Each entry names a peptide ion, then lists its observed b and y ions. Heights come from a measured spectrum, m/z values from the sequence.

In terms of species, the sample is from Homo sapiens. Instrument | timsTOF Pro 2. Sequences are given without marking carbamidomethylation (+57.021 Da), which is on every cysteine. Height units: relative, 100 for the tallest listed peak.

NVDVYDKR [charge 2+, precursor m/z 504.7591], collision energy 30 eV
214.119  7.4 = b2
303.214  73.1 = y2
329.146  14.2 = b3
418.241  48.9 = y3
428.214  18.4 = b4
581.304  36.6 = y4
591.277  10.0 = b5
680.373  37.2 = y5
706.304  7.8 = b6
795.400  100.0 = y6
894.468  8.4 = y7

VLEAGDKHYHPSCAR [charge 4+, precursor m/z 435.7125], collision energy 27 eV
295.639  43.6 = y5++
406.187  14.1 = y3
493.219  22.1 = y4
507.256  34.4 = b9++
514.230  37.4 = y8++
578.277  47.2 = y9++
590.271  100.0 = y5
635.791  51.5 = y10++
664.302  62.6 = y11++
699.820  44.2 = y12++
727.330  14.1 = y6
783.362  12.3 = b14++
890.394  33.7 = y7
1027.453  6.8 = y8
1327.596  6.8 = y11

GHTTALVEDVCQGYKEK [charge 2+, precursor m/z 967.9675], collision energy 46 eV
296.135  56.5 = b3
397.183  50.0 = b4
404.250  9.3 = y3
468.220  100.0 = b5
581.304  49.1 = b6
624.335  10.2 = y5
680.373  55.6 = b7
912.424  25.0 = y7
1023.511  21.3 = b10
1126.520  21.3 = y9
1255.562  21.3 = y10
1311.600  31.5 = b12
1354.631  44.4 = y11
1538.752  12.0 = y13

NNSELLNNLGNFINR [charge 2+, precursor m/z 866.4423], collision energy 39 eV
229.093  11.8 = b2
289.162  38.5 = y2
316.125  35.8 = b3
402.246  49.2 = y3
445.168  69.0 = b4
549.314  35.8 = y4
558.252  47.6 = b5
663.357  31.5 = y5
671.336  39.6 = b6
720.379  50.8 = y6
785.379  6.4 = b7
833.463  55.1 = y7
899.422  5.9 = b8
947.506  32.6 = y8
1012.506  18.7 = b9
1061.549  60.4 = y9
1174.633  100.0 = y10
1287.717  25.7 = y11
1416.759  26.7 = y12
1503.791  21.4 = y13

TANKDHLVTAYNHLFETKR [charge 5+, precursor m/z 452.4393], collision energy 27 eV
287.135  47.4 = b3
303.214  38.1 = y2
390.704  53.6 = b7++
404.262  34.0 = y3
415.230  24.7 = b4
465.761  53.6 = y7++
490.762  42.3 = b9++
522.783  72.2 = y8++
526.280  23.7 = b10++
530.257  50.5 = b5
533.304  89.7 = y4
604.315  21.7 = y9++
667.316  32.0 = b6
680.373  100.0 = y5
690.357  22.7 = y11++
780.400  24.7 = b7
793.457  11.3 = y6
930.516  11.3 = y7
1042.532  10.3 = b18++
1044.558  21.7 = y8
1207.622  12.4 = y9